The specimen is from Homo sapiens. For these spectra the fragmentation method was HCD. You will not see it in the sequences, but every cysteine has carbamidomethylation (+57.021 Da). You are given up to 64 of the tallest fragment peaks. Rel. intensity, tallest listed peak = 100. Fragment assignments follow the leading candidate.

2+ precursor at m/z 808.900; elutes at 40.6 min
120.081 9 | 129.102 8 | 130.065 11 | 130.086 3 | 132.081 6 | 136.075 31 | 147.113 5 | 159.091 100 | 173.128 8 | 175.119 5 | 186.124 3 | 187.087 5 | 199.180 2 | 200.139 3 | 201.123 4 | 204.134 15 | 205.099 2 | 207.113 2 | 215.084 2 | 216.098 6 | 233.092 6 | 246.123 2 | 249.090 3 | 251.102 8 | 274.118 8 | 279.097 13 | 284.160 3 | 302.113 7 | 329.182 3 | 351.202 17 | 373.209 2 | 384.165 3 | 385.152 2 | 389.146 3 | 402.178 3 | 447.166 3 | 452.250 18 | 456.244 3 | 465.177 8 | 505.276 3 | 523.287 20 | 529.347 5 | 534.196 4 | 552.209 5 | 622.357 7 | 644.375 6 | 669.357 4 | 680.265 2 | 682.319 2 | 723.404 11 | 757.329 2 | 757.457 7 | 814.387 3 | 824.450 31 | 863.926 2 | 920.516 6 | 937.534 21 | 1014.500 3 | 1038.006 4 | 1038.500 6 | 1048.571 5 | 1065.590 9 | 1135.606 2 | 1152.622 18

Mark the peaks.
  147.113 y1
  204.134 y2
  351.202 y3
  452.250 y4
  523.287 y5
  622.357 y6
  723.404 y7
  824.450 y8
  937.534 y9
  1065.590 y10
  1152.622 y11
  279.097 b2
  465.177 b3
  552.209 b4
  680.265 b5
  129.102 y1-H2O
  130.086 y1-NH3
  186.124 y2-H2O
  505.276 y5-H2O
  1048.571 y10-NH3
  1135.606 y11-NH3
  447.166 b3-H2O
  534.196 b4-H2O
  251.102 a2
  173.128 internal TV-CO
  201.123 internal TV
  205.099 internal FG
  216.098 internal SQ
  246.123 internal WS-CO
  274.118 internal WS
  302.113 internal DW
  329.182 internal SQI
  373.209 internal TTVA
  384.165 internal WSQ-H2O
  389.146 internal DWS
  402.178 internal WSQ
  120.081 Imm-F
  136.075 Imm-Y
  159.091 Imm-W

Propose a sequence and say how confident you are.
YDWSQITTVATFGK
ID confidence: 99%
Lower-ranked matches: n/a

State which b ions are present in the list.
b2, b3, b4 and b5.

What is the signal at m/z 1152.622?
At m/z 1152.622 the ion is y11, which denotes the last 11 residues (SQITTVATFGK), charge 1+.

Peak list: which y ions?
y1, y2, y3, y4, y5, y6, y7, y8, y9, y10 and y11.

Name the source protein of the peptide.
Di-N-acetylchitobiase (CTBS, Q01459), residues 73 to 86.